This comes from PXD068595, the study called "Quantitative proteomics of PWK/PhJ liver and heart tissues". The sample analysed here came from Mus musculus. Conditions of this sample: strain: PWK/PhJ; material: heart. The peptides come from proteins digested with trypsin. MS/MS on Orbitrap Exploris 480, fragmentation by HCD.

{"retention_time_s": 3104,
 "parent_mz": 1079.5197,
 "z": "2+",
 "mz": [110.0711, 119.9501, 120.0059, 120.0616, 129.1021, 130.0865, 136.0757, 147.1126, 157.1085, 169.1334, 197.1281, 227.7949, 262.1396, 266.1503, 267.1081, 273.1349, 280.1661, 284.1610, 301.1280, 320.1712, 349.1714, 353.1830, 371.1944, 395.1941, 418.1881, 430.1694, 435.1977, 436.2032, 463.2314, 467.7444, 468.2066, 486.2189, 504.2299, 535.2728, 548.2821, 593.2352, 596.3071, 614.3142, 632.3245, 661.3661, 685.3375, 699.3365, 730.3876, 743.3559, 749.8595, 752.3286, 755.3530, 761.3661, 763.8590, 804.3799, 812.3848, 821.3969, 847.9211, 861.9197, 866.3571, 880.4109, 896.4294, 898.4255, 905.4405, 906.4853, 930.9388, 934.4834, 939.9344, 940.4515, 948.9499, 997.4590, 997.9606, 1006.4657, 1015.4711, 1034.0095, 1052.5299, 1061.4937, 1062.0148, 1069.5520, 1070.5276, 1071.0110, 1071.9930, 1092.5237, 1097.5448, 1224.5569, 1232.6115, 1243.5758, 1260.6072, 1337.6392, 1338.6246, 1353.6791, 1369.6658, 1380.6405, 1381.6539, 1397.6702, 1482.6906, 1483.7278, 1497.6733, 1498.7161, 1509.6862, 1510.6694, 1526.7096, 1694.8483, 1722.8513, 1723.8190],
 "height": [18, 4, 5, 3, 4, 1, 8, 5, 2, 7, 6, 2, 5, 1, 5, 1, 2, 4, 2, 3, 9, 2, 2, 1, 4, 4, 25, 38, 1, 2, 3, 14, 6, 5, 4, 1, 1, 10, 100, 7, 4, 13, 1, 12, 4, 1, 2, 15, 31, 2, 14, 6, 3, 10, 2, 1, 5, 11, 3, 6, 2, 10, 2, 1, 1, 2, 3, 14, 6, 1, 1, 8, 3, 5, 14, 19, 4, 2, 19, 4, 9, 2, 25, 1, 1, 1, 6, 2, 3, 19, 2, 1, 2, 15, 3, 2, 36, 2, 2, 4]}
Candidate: RYDLLC[Carbamidomethyl]LYYHEPVSSDK
Probability correct: 0.99
Modifications: carbamidomethylation on C6
Chemical formula: C97H144N24O30S
Calculated monoisotopic mass: 2157.0201 Da
Mass error: +2.2 ppm
Matched intensity: 85%
Backbone bonds with an ion: 15 of 16
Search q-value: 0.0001
Protein match: Calsequestrin-2 (Casq2, O09161)
Taxon: Mus musculus
Precursor neutral mass: 2157.025 Da
Peak assignments: 632.3245 = y6, 436.2032 = y4, 1526.7096 = b11, 763.8590 = b11 2+, 435.1977 = b3, 1260.6072 = b9, 1097.5448 = b8, 1071.0110 = prec-NH3 2+, 1397.6702 = b10, 110.0711 = immonium H, 761.3661 = y7, 1498.7161 = a11, 812.3848 = b12 2+, 486.2189 = internal PVSSD, 1006.4657 = b16 2+, 699.3365 = b10 2+, 743.3559 = y7-H2O, 898.4255 = y8, 934.4834 = b7, 614.3142 = y6-H2O, 861.9197 = b13 2+, 1232.6115 = a9, 349.1714 = y3, 1061.4937 = y9, 136.0757 = immonium Y, 661.3661 = b5, 169.1334 = internal PV-CO, 821.3969 = b6, 1369.6658 = a10, 197.1281 = internal PV, 906.4853 = a7, 262.1396 = y2, 147.1126 = y1, 267.1081 = internal HE, 1069.5520 = a8, 535.2728 = y5, 896.4294 = b14-H2O 2+, 284.1610 = internal PVS, 548.2821 = b4, 1224.5569 = y10, 430.1694 = internal YHE, 129.1021 = y1-H2O, 320.1712 = b2, 997.9606 = b16-H2O 2+ isotope, 905.4405 = b14 2+, 1509.6862 = b11-NH3, 1381.6539 = b10-NH3 isotope, 1243.5758 = b9-NH3, 371.1944 = internal PVSS, 301.1280 = internal YH, 997.4590 = b16-H2O 2+, 1380.6405 = b10-NH3, 1497.6733 = y12, 1337.6392 = y11, 593.2352 = internal YYHE, 273.1349 = internal YH-CO, 948.9499 = b15 2+, 130.0865 = y1-NH3, 880.4109 = y8-H2O, 266.1503 = internal PVS-H2O, 463.2314 = internal HEPV